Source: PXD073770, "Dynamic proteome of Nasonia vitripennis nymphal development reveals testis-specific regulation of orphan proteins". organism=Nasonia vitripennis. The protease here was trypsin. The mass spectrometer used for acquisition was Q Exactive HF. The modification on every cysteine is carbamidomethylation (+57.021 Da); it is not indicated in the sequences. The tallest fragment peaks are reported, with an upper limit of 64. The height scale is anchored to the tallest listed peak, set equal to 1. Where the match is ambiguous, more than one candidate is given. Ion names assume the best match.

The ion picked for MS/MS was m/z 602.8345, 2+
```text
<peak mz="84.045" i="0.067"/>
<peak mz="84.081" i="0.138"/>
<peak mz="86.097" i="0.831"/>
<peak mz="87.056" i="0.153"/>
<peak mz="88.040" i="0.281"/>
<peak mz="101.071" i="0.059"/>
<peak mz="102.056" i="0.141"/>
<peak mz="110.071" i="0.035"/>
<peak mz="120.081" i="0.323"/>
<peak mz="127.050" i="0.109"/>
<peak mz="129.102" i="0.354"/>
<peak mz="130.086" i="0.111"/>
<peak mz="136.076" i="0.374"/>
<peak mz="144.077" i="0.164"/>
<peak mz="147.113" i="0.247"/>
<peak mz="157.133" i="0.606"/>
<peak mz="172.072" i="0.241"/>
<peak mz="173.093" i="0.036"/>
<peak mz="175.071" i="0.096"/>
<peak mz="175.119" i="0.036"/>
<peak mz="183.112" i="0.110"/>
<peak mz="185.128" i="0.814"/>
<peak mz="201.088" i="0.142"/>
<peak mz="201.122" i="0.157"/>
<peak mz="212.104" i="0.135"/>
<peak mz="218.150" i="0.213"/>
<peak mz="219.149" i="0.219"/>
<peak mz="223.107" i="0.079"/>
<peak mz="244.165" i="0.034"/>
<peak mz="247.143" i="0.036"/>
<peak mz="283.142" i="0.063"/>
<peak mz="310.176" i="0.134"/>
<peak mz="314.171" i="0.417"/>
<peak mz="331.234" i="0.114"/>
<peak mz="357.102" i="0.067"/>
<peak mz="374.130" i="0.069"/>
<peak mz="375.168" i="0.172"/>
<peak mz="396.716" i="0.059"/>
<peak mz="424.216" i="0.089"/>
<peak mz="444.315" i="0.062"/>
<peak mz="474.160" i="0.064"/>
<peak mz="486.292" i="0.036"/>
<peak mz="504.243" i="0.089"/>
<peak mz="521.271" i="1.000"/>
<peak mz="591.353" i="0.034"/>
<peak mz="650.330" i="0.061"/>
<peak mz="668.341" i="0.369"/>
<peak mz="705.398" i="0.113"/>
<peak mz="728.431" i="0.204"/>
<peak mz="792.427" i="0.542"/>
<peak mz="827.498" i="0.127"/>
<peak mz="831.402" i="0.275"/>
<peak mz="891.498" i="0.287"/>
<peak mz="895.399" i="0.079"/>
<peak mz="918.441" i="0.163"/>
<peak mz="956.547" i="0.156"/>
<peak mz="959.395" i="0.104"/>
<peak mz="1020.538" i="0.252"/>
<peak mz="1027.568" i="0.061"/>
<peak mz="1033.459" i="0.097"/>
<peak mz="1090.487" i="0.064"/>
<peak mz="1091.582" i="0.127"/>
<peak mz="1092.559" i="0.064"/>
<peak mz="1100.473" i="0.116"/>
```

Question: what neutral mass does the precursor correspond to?
Neutral mass = 2 × (m/z − 1.00728) = 1203.654 Da.

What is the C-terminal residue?
K, lysine.

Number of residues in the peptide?
It has 11 residues.

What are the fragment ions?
{"147.113": "y1 +K", "218.150": "y2 +A", "331.234": "y3 +L", "444.315": "y4 +L", "591.353": "y5 +M(+15.99)", "705.398": "y6 +N", "792.427": "y7 +S", "396.716": "y7²⁺", "891.498": "y8 +V", "1020.538": "y9 +E", "1091.582": "y10 +A", "185.128": "b2 +LA", "314.171": "b3 +E", "129.102": "y1-H2O", "130.086": "y1-NH3", "201.122": "y2-NH3", "728.431": "y7-CH4SO", "827.498": "y8-CH4SO", "157.133": "a2", "173.093": "int AE-CO", "201.088": "int AE", "375.168": "int NM(+15.99)L", "84.045": "immonium E-H2O", "84.081": "immonium K-NH3", "86.097": "immonium L/I", "87.056": "immonium N", "102.056": "immonium E"}

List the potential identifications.
LAEVSNM(+15.99)LLAK
ID confidence: 0.99

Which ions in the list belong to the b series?
b2 and b3.